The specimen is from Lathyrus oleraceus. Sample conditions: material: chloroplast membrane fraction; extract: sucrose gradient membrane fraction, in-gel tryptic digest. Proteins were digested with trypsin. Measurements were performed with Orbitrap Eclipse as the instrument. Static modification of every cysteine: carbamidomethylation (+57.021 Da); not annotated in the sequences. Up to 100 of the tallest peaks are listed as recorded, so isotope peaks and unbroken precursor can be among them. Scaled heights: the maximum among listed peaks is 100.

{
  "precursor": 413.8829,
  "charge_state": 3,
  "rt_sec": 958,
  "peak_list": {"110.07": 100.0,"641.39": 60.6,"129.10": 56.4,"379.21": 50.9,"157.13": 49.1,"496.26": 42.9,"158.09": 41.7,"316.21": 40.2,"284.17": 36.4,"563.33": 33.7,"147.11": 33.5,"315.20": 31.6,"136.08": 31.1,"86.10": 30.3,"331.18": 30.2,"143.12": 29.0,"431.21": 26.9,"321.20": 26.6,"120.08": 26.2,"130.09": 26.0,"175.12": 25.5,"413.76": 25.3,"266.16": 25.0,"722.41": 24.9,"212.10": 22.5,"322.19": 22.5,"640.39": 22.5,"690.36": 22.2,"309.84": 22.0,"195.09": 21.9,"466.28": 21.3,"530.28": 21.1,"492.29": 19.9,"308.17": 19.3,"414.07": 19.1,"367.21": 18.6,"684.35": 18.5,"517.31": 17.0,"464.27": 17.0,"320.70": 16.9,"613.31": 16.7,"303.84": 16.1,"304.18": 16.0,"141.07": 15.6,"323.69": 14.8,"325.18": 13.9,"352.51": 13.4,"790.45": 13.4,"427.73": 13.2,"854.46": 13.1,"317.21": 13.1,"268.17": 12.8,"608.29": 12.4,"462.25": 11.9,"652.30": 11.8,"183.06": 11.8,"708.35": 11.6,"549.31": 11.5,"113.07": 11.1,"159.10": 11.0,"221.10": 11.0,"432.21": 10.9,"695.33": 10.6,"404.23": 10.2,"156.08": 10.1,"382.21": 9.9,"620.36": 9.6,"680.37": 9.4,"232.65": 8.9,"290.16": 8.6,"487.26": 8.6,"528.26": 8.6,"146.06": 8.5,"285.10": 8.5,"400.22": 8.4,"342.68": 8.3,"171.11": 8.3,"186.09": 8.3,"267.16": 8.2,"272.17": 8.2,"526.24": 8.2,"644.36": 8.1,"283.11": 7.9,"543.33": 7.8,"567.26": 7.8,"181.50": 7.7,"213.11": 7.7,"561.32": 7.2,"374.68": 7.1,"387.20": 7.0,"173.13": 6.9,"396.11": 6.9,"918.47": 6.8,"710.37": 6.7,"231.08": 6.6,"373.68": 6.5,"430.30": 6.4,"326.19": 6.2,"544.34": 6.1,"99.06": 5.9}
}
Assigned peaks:
86.10	L/I immonium
110.07	H immonium
129.10	y1-H2O
130.09	y1-NH3
147.11	y1
157.13	a2
266.16	y2-H2O
267.16	y2-H2O+i
284.17	y2
308.17	internal LHG
322.19	b3
342.68	y6-CH4SO²⁺
352.51	y9³⁺
367.21	y3-CH4SO
374.68	y6²⁺
379.21	b4
431.21	y3
432.21	y3+i
466.28	y4-CH4SO
492.29	b5
496.26	y9-CH4SO²⁺
528.26	y9²⁺
530.28	y4
563.33	b6
613.31	y5-CH4SO
684.35	y6-CH4SO
710.37	b7
854.46	y8-CH4SO
Call: ALHGLAM(+15.99)VM(+15.99)HK, almost certain
Monoisotopic mass: 1238.6264 Da
Mass error: +0.4 ppm
Backbone bonds with an ion: 9 of 10
Protein's organism: Pisum sativum
Precursor neutral mass: 1238.627 Da
Stretches of unproven order: A1-L2